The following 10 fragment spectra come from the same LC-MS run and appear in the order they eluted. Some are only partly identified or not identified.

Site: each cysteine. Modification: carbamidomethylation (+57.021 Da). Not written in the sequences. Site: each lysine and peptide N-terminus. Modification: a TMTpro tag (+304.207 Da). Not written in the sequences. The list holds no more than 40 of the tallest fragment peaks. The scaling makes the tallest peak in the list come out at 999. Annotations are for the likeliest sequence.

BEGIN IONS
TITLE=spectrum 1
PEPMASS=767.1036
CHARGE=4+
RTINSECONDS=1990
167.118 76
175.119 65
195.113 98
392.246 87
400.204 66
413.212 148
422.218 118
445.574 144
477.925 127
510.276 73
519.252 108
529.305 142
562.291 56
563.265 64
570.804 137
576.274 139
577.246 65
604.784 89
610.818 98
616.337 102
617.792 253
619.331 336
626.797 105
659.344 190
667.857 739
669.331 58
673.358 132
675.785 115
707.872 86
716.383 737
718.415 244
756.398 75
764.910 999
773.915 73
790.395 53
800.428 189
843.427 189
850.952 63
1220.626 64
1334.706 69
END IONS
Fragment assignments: y14-98^2 764.910; y12-98^2 667.857; y13-98^2 716.383; y11-98^2 619.331; b6-98 843.427; y15-98^2 800.428; b2 529.305; y10-98^2 570.804; b4 673.358; b6-98^2 422.218; b10-18^2 675.785; b3 616.337; int(PP) 195.113; b1 392.246; int(PP-28) 167.118; b5-18 756.398; y12-98 1334.706; y1 175.119; b8^2 577.246; y16-98^2 850.952; y7-98 790.395
Candidate peptides:
#1 SHSGTS(ph)PDNTAPPPPPPRPQPSHS(ph)R 0.40
#2 SHSGTS(ph)PDNTAPPPPPPRPQPS(ph)HSR 0.40
#3 SHSGT(ph)SPDNTAPPPPPPRPQPSHS(ph)R 0.10
#4 SHSGT(ph)SPDNTAPPPPPPRPQPS(ph)HSR 0.10

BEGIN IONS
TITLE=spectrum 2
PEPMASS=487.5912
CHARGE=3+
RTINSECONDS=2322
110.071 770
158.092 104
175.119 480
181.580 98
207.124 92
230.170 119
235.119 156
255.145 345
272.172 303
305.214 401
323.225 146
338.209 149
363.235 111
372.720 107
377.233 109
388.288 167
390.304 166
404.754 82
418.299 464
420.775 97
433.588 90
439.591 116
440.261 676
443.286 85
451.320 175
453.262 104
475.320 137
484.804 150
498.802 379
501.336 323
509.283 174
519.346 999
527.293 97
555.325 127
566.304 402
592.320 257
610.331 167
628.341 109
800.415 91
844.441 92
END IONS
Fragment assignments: b2 519.346; imm. H 110.071; y4 440.261; y1 175.119; b1 418.299; tag ion 305.214; y2-17 255.145; b2-18 501.336; y2 272.172; y5-18 509.283; y6-98 610.331; a1 390.304; int(PH) 235.119; b4^2 377.233; y1-17 158.092; y5 527.293; y8-98 844.441; int(PH-28) 207.124
Candidate peptides:
#1 ITPHT(ph)SPAPR 0.75
#2 ITPHTS(ph)PAPR 0.25

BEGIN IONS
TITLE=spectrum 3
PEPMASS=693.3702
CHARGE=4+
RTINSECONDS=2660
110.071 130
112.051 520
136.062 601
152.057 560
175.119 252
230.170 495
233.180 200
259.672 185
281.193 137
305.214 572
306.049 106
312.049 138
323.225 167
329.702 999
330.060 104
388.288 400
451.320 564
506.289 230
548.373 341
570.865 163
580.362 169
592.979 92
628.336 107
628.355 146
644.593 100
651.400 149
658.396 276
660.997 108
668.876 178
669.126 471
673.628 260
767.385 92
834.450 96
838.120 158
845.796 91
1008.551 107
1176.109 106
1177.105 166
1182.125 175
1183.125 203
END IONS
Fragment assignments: b4-98^2 329.702; tag ion 305.214; y1 451.320; prec-98^4 M+1 669.126; b4-98 658.396; y9^3 506.289; b2^2 259.672; prec-98^4 668.876; y2 580.362; y5^2 570.865; y3 651.400
Candidate peptides:
#1 GRAS(ph)PGGVSTSSSDGKAEK 0.90

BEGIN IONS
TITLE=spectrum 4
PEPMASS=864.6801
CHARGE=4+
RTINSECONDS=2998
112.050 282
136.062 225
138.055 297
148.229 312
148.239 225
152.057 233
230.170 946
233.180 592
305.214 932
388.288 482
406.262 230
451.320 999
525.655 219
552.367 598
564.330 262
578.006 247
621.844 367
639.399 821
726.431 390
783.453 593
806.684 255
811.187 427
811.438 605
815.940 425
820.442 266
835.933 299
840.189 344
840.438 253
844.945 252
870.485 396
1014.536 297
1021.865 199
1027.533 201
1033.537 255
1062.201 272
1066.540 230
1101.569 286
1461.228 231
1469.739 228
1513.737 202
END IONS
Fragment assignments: y1 451.320; tag ion 305.214; y3 639.399; y2 552.367; y5 783.453; y6 870.485; y4 726.431; b6^2 621.844; prec-98^4 840.189; y8 1014.536; y9 1101.569; b5^2 564.330; prec-98^4 M+1 840.438; b8^3 578.006; b1 406.262
Candidate peptides:
#1 TSSKDDKGS(ph)TS(ph)STSGSSGSSTK 0.15
#2 TSSKDDKGSTS(ph)S(ph)TSGSSGSSTK 0.15
#3 TSSKDDKGS(ph)TSS(ph)TSGSSGSSTK 0.15
#4 TSSKDDKGS(ph)T(ph)SSTSGSSGSSTK 0.10

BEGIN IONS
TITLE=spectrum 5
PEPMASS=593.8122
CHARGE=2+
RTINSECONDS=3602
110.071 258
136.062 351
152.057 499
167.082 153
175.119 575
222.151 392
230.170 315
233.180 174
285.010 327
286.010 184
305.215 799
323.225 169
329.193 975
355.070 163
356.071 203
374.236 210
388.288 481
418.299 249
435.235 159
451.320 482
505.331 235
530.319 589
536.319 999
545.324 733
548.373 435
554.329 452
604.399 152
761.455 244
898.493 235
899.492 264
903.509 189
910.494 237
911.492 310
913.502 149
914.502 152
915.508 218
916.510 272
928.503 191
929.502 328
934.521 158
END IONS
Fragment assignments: y3 329.193; tag ion 305.215; y1 175.119; b1 418.299; b2 505.331; b3 604.399
Candidate peptides:
#1 ISVSS(ph)PGR 0.90
#2 ISVS(ph)SPGR 0.10

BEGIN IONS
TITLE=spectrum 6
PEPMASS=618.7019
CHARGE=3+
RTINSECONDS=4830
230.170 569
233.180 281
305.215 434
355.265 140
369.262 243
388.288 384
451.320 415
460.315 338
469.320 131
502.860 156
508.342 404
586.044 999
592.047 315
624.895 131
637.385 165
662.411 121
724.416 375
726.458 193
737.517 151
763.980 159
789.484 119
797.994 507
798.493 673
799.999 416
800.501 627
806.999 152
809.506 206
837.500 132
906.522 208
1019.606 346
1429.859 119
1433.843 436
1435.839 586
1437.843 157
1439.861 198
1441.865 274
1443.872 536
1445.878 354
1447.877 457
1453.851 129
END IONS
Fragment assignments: prec-98^3 586.044; tag ion 305.215; y1 451.320; y2 508.342; y4 724.416; y7-98 1019.606; b3-98^2 460.315; b1^2 369.262; y6-98 906.522; y3 637.385; b1 737.517; y5 837.500; b6-98^2 624.895
Candidate peptides:
#1 KLS(ph)LSEGK 0.99

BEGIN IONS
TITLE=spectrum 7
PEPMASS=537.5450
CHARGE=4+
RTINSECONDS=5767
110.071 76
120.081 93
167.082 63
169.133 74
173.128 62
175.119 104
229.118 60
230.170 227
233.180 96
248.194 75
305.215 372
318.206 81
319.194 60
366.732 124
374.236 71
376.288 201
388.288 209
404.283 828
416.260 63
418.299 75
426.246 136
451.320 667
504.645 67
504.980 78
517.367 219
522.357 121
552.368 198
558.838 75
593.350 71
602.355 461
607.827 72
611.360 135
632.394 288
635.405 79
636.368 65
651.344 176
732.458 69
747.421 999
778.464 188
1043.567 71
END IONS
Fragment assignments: b4 747.421; b1 404.283; y1 451.320; y8-98^2 602.355; tag ion 305.215; b3 632.394; b2 517.367; a1 376.288; y2 552.368; y4 778.464; y8^2 651.344; y7-98^2 558.838; y7^2 607.827; b8-17^2 593.350; b9-98^2 636.368; int(LD) 229.118
Candidate peptides:
#1 VLDDVSIRS(ph)PETK 0.98

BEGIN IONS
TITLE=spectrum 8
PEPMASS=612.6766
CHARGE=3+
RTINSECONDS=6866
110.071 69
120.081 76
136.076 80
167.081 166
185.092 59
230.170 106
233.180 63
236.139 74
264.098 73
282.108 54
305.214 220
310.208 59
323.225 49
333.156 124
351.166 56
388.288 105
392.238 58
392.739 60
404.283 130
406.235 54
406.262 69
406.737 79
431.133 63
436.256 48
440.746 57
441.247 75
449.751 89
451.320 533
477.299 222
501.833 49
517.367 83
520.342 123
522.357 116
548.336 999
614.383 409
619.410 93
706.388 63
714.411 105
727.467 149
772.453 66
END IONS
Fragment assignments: b3 548.336; y1 451.320; y2 614.383; b2 477.299; tag ion 305.214; int(PS-18) 167.081; y3 727.467; a3 520.342; b5-98 714.411; imm. Y 136.076; b1 406.262; int(PS) 185.092
Candidate peptides:
#1 TAAPS(ph)PSLLYK 0.95

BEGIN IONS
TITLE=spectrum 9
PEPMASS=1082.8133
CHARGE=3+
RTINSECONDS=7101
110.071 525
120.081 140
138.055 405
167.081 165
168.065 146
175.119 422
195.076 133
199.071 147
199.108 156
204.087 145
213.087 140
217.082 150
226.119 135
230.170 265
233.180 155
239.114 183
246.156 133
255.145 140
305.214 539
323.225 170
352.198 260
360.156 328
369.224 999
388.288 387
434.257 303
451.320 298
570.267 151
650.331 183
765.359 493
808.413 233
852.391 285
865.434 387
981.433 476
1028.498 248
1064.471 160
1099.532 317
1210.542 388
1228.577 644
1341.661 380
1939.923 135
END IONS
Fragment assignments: y3 369.224; y11-98 1228.577; tag ion 305.214; imm. H 110.071; b4 765.359; b6 981.433; y1 175.119; b8 1210.542; y8-98 865.434; y12-98 1341.661; int(PFD) 360.156; y10-98 1099.532; b1 434.257; b5 852.391; y3-17 352.198; y9-98 1028.498; y7-98 808.413; int(TH) 239.114; b3 650.331; b7-18 1064.471; int(SE) 217.082; int(SE-18) 199.071; y2-17 255.145; imm. F 120.081; int(QP) 226.119
Candidate peptides:
#1 ESEDSETQPFDTHLEAYGPCLS(ph)PPR 0.99

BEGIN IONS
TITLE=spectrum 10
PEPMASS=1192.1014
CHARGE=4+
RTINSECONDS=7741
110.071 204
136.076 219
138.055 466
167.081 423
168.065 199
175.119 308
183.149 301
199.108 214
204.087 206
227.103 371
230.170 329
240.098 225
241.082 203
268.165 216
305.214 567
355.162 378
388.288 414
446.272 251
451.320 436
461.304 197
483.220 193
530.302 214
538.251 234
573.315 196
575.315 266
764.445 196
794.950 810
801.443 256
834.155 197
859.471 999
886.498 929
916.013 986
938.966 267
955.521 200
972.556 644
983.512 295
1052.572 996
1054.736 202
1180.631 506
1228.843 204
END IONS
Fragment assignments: b11^2 859.471; y10-98 1052.572; b12^2 916.013; y8 886.498; b10^2 794.950; b13^2 972.556; tag ion 305.214; y12-98 1180.631; int(PEQ) 355.162; int(EP) 227.103; y1 175.119; y5 575.315; y4 446.272; imm. Y 136.076; int(PLG) 268.165; b10^3 530.302; int(PT) 199.108; imm. H 110.071; y9-98 955.521; b2 461.304; b11^3 573.315; int(PEQQ) 483.220
Candidate peptides:
#1 GVHKEGSLGDELLPLGYSEPEQQEGASAGAPS(ph)PTLELASR 0.90

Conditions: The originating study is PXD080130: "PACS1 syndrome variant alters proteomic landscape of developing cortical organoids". The origin of the sample is Homo sapiens. Enzymatic digestion was performed using trypsin. Instrument used: Orbitrap Fusion Lumos. Fragmentation used: HCD.